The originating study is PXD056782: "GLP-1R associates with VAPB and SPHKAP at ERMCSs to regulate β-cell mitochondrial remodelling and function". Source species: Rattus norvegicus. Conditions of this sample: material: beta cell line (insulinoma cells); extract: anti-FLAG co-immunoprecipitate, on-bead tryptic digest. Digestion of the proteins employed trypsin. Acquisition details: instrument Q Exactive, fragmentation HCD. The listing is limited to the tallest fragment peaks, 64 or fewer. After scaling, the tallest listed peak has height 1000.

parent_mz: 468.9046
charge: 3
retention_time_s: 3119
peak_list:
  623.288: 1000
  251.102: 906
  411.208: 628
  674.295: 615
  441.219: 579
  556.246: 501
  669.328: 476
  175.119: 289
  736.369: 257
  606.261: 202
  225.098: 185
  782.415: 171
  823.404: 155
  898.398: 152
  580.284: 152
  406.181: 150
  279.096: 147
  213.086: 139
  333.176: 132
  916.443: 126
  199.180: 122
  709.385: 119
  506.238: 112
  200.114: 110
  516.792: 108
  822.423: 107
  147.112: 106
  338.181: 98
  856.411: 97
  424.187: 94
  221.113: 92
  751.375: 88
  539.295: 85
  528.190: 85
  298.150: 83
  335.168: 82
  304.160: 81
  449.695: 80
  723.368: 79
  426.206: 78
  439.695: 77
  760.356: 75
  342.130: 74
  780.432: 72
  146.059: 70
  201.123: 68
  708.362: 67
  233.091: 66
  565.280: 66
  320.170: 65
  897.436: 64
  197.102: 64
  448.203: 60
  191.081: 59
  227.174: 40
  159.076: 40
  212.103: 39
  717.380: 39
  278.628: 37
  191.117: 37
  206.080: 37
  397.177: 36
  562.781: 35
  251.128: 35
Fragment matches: {"y1": 175.119, "b3-H2O^2": 197.102, "internal-IL-CO": 199.180, "b1": 200.114, "internal-PN": 212.103, "internal-PD": 213.086, "y3^2": 221.113, "internal-IL": 227.174, "y4^2": 278.628, "y2": 304.160, "y5^2": 335.168, "b3": 411.208, "y3": 441.219, "y4": 556.246, "b5-NH3": 606.261, "b5": 623.288, "y5": 669.328, "b6": 736.369, "y6": 782.415, "y7": 897.436}
Peptide call: (+43.01)-RPNPDILDHER
Confidence: 0.85
Close rivals: none of these, 0.15
PTMs: carbamylation on the N-terminus
Elemental formula: C58H93N21O20
Error: +1.0 ppm
Explained intensity: 49%
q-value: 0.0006
Source protein: Serine/arginine repetitive matrix 2 (Srrm2, A0A8I6A2Y2)